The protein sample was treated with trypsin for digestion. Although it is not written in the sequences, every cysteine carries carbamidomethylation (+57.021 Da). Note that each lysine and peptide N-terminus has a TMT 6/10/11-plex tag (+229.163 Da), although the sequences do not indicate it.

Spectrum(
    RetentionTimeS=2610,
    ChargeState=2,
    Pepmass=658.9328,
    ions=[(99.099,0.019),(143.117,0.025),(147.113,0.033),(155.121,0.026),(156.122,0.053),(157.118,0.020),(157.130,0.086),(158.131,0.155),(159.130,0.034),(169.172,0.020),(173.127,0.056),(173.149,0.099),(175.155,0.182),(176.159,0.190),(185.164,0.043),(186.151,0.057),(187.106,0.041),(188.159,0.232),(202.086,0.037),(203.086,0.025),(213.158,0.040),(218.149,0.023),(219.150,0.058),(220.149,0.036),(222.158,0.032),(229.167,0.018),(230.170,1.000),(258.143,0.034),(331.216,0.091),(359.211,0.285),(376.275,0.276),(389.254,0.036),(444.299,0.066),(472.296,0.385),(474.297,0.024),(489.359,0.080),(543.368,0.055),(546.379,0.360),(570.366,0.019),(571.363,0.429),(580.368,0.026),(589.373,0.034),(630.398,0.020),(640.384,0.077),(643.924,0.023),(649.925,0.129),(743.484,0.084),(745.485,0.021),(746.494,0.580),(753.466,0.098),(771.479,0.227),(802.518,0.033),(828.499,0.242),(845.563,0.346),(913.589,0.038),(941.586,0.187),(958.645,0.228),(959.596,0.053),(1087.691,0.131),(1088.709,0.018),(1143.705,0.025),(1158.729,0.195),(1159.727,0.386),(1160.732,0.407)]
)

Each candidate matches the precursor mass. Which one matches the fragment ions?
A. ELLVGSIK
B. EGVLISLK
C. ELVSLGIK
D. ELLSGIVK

C, sequence ELVSLGIK.

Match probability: 0.99
Marked peaks: 185.164 -> internal LV-CO, 187.106 -> internal VS, 213.158 -> internal LV, 230.170 -> cleaved tag, 258.143 -> internal SLG, 331.216 -> a1, 359.211 -> b1, 376.275 -> y1, 444.299 -> a2, 472.296 -> b2, 489.359 -> y2, 543.368 -> a3, 546.379 -> y3, 571.363 -> b3, 640.384 -> b4-H2O, 649.925 -> precursor-H2O++, 743.484 -> a5, 746.494 -> y5, 753.466 -> b5-H2O, 771.479 -> b5, 828.499 -> b6, 845.563 -> y6, 913.589 -> a7, 941.586 -> b7, 958.645 -> y7